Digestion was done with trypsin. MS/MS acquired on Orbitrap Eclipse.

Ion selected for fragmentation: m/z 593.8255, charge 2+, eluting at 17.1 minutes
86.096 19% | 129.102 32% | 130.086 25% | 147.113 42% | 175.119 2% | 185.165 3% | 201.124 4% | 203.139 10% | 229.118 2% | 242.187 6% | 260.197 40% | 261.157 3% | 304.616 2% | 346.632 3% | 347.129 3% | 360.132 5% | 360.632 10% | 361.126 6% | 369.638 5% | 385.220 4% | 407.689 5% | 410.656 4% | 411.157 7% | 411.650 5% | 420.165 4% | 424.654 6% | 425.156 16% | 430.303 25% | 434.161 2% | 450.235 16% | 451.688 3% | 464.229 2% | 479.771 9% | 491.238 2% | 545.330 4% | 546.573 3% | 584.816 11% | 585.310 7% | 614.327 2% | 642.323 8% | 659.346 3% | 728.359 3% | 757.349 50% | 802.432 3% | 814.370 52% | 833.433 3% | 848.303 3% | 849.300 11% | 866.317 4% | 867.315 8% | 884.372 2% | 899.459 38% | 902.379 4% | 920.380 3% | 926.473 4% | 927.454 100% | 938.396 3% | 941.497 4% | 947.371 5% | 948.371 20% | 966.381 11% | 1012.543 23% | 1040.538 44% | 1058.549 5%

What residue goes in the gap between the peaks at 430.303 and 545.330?
The spacing of 115.027 matches aspartate (D), whose residue mass is 115.027.

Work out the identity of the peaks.
927.454 -> b8, 814.370 -> b7, 757.349 -> b6, 1040.538 -> b9, 147.113 -> y1, 260.197 -> y2, 899.459 -> a8, 129.102 -> y1-H2O, 430.303 -> y4, 130.086 -> y1-NH3, 1012.543 -> a9, 86.096 -> Imm-L/I, 584.816 -> precursor-H2O^2, 479.771 -> y8^2, 642.323 -> b5, 585.310 -> precursor-NH3^2, 242.187 -> y2-H2O, 407.689 -> b7^2, 545.330 -> y5, 201.124 -> a2, 385.220 -> b3, 802.432 -> y7, 229.118 -> b2, 614.327 -> a5, 464.229 -> b8^2

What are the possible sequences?
1. VERQEDGILK [0.99]

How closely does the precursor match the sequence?
Theory gives m/z 593.8250; the error is then +0.9 ppm.

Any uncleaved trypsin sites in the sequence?
1 missed, following R3.

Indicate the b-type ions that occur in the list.
b2, b3, b5, b6, b7, b8 and b9.

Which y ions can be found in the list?
y1, y2, y4, y5, y7 and y8.